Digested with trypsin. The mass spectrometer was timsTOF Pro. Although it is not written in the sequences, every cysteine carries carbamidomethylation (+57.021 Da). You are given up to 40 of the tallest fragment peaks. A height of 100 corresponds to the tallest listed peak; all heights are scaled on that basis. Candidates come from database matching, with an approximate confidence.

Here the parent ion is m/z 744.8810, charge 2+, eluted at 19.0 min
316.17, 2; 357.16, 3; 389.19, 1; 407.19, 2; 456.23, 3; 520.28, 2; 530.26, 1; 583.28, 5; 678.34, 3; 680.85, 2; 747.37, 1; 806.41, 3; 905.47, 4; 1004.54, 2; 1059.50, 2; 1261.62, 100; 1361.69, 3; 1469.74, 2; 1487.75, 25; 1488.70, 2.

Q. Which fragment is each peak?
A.
407.19  y3
520.28  y4
678.34  y6
806.41  y7
905.47  y8
1004.54  y9
1261.62  y11
680.85  y12^2
389.19  y3-H2O
357.16  int VPC
456.23  int VPCV

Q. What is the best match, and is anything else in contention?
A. AGVPCVVQSAIEMK, high

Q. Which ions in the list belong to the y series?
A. y3, y4, y6, y7, y8, y9, y11 and y12.

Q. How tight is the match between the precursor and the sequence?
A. The theoretical m/z is 744.8811, which gives an error of -0.1 ppm.

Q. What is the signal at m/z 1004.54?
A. The m/z 1004.54 peak is y9, meaning the last 9 residues (VVQSAIEMK), charge 1+.